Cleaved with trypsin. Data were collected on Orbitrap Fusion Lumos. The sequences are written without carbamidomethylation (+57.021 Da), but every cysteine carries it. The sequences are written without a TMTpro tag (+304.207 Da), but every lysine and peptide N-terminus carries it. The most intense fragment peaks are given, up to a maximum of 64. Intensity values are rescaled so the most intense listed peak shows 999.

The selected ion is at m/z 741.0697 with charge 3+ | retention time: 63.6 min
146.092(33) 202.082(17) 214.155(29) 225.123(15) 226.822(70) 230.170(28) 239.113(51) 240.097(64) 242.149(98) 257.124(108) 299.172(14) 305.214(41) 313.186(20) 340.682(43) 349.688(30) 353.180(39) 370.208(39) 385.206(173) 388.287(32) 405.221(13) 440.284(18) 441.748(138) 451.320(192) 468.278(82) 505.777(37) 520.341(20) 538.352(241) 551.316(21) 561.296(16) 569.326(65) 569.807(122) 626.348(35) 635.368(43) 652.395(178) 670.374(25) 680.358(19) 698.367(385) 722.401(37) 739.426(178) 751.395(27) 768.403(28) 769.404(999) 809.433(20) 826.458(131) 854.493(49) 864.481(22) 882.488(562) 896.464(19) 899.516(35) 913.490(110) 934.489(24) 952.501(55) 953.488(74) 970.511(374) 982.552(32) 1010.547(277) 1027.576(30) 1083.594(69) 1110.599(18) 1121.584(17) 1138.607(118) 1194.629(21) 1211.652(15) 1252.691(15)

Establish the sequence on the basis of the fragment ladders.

Precursor: m/z 741.0697; charge: 3+; neutral mass: 2220.187 Da.

Series: y; read from: C-terminus; start: water plus a proton (19.018):
y1 451.320: +432.302 = K(+304.21)
y2 538.352: +87.032 = S
y3 652.395: +114.043 = N
y4 739.426: +87.031 = S
y5 826.458: +87.032 = S
y6 913.490: +87.032 = S
y7 970.511: +57.021 = G
y8 1083.594: +113.083 = L/I
y9 1211.652: +128.058 = Q
Gap between the last y ion and the whole peptide (MH+): 1009.54 = a gap, not read here

b series, read from the N-terminus, beginning at a proton (1.007):
b1 468.278: +467.271 = Y with the terminal +304.21
b2 569.326: +101.048 = T
b3 698.367: +129.041 = E
b4 769.404: +71.037 = A
b5 882.488: +113.084 = L/I
b6 1010.547: +128.059 = Q
b7 1138.607: +128.060 = Q

Matched peptide: YTEALQQIGSSSNSK. Calculated mass: 2220.188 Da. The mass differences alone cannot distinguish L from I.

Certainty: confident
Annotated peaks: 202.082 SN internal | 214.155 LQ-CO internal | 242.149 LQ internal | 257.124 QQ internal | 299.172 QIG internal | 305.214 whole tag | 313.186 ALQ internal | 370.208 LQQ internal | 405.221 y5-NH3²⁺ | 440.284 a1 | 451.320 y1 | 468.278 b1 | 520.341 y2-H2O | 538.352 y2 | 551.316 b2-H2O | 569.326 b2 | 635.368 y3-NH3 | 652.395 y3 | 670.374 a3 | 680.358 b3-H2O | 698.367 b3 | 722.401 y4-NH3 | 739.426 y4 | 751.395 b4-H2O | 769.404 b4 | 809.433 y5-NH3 | 826.458 y5 | 854.493 a5 | 864.481 b5-H2O | 882.488 b5 | 896.464 y6-NH3 | 913.490 y6 | 952.501 y7-H2O | 953.488 y7-NH3 | 970.511 y7 | 982.552 a6 | 1010.547 b6 | 1083.594 y8 | 1121.584 b7-NH3 | 1138.607 b7 | 1194.629 y9-NH3 | 1211.652 y9